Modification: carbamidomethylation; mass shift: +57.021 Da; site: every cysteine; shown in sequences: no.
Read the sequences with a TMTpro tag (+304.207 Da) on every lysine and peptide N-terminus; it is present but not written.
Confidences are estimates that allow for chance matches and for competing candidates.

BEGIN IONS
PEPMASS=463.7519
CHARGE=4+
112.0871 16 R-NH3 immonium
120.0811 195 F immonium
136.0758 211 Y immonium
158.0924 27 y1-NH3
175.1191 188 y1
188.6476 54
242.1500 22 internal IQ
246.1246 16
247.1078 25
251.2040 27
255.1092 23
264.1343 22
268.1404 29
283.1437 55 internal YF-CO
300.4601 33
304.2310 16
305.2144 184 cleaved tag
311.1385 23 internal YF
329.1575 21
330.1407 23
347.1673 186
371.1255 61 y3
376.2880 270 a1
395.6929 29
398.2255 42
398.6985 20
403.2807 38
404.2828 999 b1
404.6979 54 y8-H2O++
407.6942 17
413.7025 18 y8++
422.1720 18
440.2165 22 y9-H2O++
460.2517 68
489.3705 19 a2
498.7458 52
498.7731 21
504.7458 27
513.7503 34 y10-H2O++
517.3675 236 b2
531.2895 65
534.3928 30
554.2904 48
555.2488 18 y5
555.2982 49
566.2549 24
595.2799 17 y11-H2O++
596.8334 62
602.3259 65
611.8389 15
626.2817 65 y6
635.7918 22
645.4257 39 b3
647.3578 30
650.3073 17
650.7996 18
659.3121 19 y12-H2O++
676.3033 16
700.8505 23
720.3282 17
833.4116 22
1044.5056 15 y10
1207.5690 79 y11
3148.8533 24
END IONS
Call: VIQYFASIAAIGDR with an aluminium ion in place of three protons (+23.958 Da); the site is not settled - very likely, 90%
From protein: Myosin-6 (LOC103065347, A0A9F5JBQ6) | Position in protein: 191-204 | Precursor neutral mass: 1850.978 Da

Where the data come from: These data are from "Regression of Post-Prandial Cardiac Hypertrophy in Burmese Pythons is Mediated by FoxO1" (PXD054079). Taxonomy: Python bivittatus. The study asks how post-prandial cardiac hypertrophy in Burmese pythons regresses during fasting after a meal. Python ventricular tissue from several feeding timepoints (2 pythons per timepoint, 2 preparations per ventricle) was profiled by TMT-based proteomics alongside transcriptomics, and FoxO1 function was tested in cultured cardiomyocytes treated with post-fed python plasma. Cleavage enzyme: trypsin. Mass spectrometer: Q Exactive HF-X. Fragments with a clear isotope pattern were recalculated as singly charged ions.